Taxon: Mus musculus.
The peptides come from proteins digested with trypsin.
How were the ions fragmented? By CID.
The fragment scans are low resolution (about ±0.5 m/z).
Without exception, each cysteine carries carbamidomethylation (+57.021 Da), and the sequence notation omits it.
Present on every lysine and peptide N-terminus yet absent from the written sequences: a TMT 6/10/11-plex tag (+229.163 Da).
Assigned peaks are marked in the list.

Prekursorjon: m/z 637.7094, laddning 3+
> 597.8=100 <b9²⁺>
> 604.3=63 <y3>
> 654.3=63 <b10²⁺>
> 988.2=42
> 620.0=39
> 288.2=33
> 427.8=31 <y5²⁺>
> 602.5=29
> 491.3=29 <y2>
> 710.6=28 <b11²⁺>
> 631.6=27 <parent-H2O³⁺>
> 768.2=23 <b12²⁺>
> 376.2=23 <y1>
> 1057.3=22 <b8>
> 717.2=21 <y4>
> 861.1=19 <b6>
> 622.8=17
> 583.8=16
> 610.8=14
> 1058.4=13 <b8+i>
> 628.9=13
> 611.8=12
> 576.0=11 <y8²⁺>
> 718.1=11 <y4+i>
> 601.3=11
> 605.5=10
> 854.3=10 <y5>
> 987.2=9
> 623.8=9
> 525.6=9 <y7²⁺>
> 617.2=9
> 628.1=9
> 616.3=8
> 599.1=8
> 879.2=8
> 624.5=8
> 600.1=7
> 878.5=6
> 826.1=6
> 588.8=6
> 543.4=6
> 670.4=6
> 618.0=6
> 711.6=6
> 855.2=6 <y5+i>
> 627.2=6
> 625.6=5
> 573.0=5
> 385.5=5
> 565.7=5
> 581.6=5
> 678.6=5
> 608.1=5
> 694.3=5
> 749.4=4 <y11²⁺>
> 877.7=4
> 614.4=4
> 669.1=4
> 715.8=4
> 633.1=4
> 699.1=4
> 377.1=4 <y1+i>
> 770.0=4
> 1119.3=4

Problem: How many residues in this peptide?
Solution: Peptide length = 13 residues.

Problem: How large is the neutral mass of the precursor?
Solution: 1910.106 Da, obtained as 3 × (m/z − 1.00728).

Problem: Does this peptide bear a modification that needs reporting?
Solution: No, none to report.

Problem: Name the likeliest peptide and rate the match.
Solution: AIVSCTPVHLIDK
Estimated probability: 99%

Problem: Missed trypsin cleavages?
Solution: The peptide contains none.

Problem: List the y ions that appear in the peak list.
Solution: y1, y2, y3, y4, y5, y7, y8 and y11.